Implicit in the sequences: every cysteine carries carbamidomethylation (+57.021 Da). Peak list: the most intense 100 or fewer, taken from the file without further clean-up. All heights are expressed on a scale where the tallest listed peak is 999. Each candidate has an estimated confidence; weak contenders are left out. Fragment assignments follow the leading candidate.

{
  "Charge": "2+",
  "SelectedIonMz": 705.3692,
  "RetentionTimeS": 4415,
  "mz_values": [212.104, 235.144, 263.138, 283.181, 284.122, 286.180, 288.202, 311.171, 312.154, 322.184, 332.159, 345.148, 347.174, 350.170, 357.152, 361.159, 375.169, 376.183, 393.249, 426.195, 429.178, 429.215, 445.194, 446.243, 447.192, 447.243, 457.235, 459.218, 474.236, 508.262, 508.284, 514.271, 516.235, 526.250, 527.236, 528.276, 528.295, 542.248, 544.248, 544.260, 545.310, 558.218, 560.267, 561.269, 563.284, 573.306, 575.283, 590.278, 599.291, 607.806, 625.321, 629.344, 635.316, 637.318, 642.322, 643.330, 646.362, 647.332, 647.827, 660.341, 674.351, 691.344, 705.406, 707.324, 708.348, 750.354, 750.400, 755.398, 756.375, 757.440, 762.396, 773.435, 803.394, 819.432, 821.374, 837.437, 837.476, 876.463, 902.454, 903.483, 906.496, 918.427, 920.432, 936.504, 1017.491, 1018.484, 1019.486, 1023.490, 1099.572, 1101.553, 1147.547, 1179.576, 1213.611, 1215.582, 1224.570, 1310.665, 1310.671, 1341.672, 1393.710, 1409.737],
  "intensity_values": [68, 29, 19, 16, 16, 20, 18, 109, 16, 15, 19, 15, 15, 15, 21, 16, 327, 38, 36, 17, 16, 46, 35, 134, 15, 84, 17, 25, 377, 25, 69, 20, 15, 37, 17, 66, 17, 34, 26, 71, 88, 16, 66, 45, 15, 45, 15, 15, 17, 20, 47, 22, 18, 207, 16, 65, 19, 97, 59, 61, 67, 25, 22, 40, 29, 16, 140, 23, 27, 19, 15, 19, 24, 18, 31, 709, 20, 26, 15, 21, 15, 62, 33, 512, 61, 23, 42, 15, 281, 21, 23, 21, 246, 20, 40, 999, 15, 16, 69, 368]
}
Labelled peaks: y11 at 1310.665; y7 at 837.437; y8 at 936.504; b4 at 474.236; p at 1409.737; PNY internal at 375.169; y9 at 1099.572; y10 at 1213.611; y5 at 637.318; y6 at 750.400; a4 at 446.243; b3 at 311.171; y11-NH3^2 at 647.332; a5 at 545.310; a4+i at 447.243; y4 at 508.284; PN internal at 212.104; PNYVSI internal at 674.351; b6 at 660.341; b9 at 1017.491; PNYVS internal at 561.269; b5 at 573.306; y3 at 393.249; SIED internal at 445.194; YV-CO internal at 235.144; b7-H2O at 755.398; b7 at 773.435; YVS-H2O internal at 332.159; YV internal at 263.138; y7-H2O at 819.432; b6-H2O at 642.322; a3 at 283.181; b8 at 902.454; YVS internal at 350.170
First choice: VPNYVSIEDVFK
How sure: almost certain, 99%
Order taken from the database: V10-K12

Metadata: The sample originates from Adineta vaga. Experimental condition: material: whole animal soluble protein extract. Digest: trypsin. Acquisition was done on timsTOF Pro.